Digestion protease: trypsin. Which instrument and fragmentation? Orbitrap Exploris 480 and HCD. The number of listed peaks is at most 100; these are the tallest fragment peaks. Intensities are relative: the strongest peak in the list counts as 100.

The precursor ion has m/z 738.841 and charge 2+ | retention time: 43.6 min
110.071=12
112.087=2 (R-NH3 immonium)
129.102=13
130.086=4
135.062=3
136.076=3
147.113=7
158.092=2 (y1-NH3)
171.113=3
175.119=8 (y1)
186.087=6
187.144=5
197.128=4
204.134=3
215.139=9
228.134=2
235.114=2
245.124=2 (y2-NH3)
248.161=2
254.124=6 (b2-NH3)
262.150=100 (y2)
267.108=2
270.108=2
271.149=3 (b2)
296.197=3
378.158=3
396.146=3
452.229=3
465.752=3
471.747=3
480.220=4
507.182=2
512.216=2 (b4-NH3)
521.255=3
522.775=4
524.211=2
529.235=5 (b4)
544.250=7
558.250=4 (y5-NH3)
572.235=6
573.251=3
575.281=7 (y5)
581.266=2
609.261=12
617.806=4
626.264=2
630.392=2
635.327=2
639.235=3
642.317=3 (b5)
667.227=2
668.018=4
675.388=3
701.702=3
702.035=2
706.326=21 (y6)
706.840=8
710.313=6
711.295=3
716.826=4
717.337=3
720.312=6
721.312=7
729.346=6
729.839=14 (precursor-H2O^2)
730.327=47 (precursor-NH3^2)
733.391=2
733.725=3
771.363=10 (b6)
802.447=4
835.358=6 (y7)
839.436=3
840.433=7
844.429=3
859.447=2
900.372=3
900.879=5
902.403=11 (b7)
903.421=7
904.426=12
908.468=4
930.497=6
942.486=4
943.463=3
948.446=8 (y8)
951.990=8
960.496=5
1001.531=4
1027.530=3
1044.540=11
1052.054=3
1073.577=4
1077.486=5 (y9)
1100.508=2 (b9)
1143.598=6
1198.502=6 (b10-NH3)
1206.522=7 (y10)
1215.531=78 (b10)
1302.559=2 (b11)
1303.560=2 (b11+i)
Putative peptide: NREEIEMPTDSR
Certainty: very strong
Mods: none | Chemical formula: C58H97N19O24S | Cleavages seen: 9 of 11 | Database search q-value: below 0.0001 | Measured neutral mass: 1475.667 Da
Likely also present: ITVSKDNTTIVNGAGDKQNIK/3 at m/z 739.40, with y1 147.113, b2 215.139, y5 630.392, b8 859.447, y9 930.497, b9 960.496, y10 1044.540, b10 1073.577